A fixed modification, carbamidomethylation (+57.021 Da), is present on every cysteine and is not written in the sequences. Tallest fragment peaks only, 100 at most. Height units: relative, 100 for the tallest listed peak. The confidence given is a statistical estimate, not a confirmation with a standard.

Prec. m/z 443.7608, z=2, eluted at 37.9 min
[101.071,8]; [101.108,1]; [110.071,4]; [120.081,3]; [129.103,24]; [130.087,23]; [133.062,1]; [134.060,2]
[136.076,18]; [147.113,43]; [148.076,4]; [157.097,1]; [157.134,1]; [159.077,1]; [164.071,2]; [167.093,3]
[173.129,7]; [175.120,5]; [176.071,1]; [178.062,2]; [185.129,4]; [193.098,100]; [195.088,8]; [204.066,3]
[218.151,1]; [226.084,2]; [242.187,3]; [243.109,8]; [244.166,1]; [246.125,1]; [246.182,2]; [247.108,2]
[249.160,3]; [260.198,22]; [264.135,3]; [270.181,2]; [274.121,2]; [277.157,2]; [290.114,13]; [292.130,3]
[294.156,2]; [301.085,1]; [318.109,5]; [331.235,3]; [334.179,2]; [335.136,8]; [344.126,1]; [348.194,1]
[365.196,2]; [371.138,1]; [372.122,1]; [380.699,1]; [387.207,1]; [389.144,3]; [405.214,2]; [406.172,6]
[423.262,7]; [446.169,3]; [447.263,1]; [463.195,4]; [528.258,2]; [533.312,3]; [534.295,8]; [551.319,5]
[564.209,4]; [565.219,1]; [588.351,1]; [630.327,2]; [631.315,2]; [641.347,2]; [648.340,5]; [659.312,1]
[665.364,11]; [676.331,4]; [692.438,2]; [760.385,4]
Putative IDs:
1) GHVAYLVK, very strong, 99%
PTMs: none
Error: -0.2 ppm
Matched intensity: 31%
Bonds covered: 6 of 7
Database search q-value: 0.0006
Observed mass: 885.507 Da
Order not shown by the fragments: G1-H2
Identified fragments: 101.108 immonium K; 110.071 immonium H; 129.103 y1-H2O+; 130.087 y1-NH3+; 136.076 immonium Y; 147.113 y1+; 167.093 a2+; 195.088 b2+; 246.182 y2+; 294.156 b3+; 334.179 internal VAY; 348.194 internal AYL; 365.196 b4+; 447.263 internal VAYL; 528.258 b5+; 641.347 b6+; 692.438 y6+

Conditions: The specimen is from Bombyx mori. Recorded for this sample: material: whole animal; time: pupa, day 3 post-pupation; stage: pupa. Cleavage enzyme: trypsin. These are HCD spectra acquired on Orbitrap Exploris 480.